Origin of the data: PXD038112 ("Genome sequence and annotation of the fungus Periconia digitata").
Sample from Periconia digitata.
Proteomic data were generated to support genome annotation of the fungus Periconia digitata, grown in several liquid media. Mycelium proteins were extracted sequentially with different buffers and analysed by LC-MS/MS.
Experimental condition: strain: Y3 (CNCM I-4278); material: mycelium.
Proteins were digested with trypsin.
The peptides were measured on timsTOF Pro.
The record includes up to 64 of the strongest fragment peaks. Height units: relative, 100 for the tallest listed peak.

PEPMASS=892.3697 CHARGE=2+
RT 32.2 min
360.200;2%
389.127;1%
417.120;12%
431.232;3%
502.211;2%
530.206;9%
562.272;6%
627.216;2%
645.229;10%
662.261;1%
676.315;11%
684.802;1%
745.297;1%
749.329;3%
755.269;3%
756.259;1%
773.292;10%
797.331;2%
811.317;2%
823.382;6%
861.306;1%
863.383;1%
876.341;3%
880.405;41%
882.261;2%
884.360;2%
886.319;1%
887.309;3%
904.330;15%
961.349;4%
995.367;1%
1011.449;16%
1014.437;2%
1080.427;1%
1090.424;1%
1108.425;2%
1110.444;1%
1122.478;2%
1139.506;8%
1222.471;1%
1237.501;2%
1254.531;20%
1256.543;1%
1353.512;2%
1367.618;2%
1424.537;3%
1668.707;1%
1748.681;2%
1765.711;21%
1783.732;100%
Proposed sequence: DGDEIDQMGFNMANAR
Certainty: confident, 99%
Close rivals: nothing close
Modifications: none
Calculated mass: 1782.7301 Da
Species: Periconia digitata
Observed mass: 1782.725 Da
Stretches of unproven order: G2-E4, N14-R16
Assignments: 360.20 y3 +NAR, 431.23 y4 +A, 562.27 y5 +M, 676.32 y6 +N, 823.38 y7 +F, 880.41 y8 +G, 1011.45 y9 +M, 1139.51 y10 +Q, 1254.53 y11 +D, 1367.62 y12 +I, 1668.71 y15 +GDE, 417.12 b4, 530.21 b5 +I, 645.23 b6 +D, 773.29 b7 +Q, 904.33 b8 +M, 961.35 b9 +G, 1108.43 b10 +F, 1222.47 b11 +N, 1353.51 b12 +M, 1424.54 b13 +A, 863.38 y8-NH3, 1122.48 y10-NH3, 1237.50 y11-NH3, 797.33 y14-H2O++, 627.22 b6-H2O, 756.26 b7-NH3, 886.32 b8-H2O, 887.31 b8-NH3, 1090.42 b10-H2O, 389.13 a4, 502.21 a5, 745.30 a7, 876.34 a8, 1080.43 a10, 1783.73 precursor